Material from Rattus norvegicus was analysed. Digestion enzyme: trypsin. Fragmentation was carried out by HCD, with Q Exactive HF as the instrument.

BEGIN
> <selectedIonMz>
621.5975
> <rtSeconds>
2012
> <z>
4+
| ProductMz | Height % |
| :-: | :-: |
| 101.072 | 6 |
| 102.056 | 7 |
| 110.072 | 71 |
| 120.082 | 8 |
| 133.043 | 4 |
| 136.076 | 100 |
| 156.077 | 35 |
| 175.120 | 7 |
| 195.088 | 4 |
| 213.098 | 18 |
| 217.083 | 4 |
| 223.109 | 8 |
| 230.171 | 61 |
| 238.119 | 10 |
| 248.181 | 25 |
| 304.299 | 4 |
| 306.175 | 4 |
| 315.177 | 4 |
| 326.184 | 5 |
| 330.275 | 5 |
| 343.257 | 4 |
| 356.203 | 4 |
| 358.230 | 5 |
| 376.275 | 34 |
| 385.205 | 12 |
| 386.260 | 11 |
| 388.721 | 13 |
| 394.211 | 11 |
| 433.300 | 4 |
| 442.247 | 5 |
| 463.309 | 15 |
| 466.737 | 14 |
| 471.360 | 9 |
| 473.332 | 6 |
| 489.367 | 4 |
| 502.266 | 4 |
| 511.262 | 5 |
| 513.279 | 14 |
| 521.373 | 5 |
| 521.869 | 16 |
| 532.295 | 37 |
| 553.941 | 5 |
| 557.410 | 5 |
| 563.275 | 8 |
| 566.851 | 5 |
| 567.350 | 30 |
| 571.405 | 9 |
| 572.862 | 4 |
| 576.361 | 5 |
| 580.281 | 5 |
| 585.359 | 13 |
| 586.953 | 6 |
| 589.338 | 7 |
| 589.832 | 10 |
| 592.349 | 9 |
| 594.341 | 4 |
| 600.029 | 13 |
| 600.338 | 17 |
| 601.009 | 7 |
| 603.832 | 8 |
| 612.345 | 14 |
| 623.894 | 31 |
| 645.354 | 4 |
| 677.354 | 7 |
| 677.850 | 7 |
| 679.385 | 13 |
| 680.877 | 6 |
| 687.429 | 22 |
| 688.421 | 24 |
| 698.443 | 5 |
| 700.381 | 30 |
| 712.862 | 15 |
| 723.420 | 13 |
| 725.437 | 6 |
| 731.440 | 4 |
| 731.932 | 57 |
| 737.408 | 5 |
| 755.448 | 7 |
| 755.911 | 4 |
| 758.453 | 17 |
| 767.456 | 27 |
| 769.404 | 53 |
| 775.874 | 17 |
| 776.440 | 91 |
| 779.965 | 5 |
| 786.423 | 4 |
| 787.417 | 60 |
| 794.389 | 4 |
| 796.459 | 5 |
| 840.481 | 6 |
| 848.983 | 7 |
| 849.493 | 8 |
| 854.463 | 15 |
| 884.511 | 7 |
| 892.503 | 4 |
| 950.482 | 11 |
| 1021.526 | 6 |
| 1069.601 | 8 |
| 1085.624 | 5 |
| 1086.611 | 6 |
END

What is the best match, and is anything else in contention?
[TMT6plex]-QSSPASYASELK[TMT6plex]PSESK[TMT6plex], almost certain

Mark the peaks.
Imm-Q (101.072) | Imm-E (102.056) | Imm-Y (136.076) | SE internal (217.083) | intact tag (230.171) | b1 (358.230) | y1 (376.275) | y5++ (388.721) | y2 (463.309) | b3 (532.295) | y6++ (567.350) | y3 (592.349) | y7++ (623.894) | y4 (679.385) | SELK[TMT6plex] internal (687.429) | y8++ (688.421) | b5 (700.381) | y9-NH3++ (723.420) | y9++ (731.932) | y10-H2O++ (758.453) | y10++ (767.456) | b6-H2O (769.404) | y5 (776.440) | b6 (787.417) | y11-NH3++ (840.481) | y11++ (848.983) | b12++ (854.463) | y12++ (892.503) | b7 (950.482) | b8 (1021.526)

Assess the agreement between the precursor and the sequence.
The m/z should be 621.5954 in theory, so the error is +3.4 ppm.

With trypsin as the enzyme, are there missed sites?
Count: 0.

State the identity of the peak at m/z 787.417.
The identity of the m/z 787.417 peak is b6: the first 6 residues (QSSPAS), charge 1+.

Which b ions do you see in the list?
b1, b3, b5, b6, b7, b8 and b12.